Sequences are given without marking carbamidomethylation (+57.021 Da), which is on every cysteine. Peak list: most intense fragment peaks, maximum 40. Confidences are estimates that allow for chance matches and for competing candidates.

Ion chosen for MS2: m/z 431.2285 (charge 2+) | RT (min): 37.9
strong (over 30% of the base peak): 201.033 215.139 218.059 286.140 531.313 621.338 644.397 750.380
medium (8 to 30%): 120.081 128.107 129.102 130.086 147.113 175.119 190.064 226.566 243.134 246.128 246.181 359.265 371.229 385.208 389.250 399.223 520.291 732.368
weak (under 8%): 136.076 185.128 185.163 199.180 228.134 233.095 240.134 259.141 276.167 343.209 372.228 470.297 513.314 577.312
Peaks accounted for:
- y1, 147.113
- y2, 246.181
- y3, 359.265
- y5, 531.313
- y6, 644.397
- b2, 218.059
- y1-H2O, 129.102
- y1-NH3, 130.086
- a2, 190.064
- int(IGD), 286.140
- int(GDIV), 385.208
- int(IGDI), 399.223
Match: GCIGDIVK
Confidence: firm
Chemical formula: C36H64N10O12S
Mass error: -0.2 ppm
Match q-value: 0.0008
Source protein: DUF7033 domain-containing protein (Ferpe_0111, H9U9S9)
Organism: Fervidobacterium pennivorans
Precursor neutral mass: 860.442 Da
Stretches of unproven order: G1-C2, G4-D5

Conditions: Source organism: Fervidobacterium pennivorans DSM 9078. Conditions of this sample: strain: DSM 9078; genome: CP003260. Digestion of the proteins employed trypsin. Data acquired on Orbitrap Exploris 480.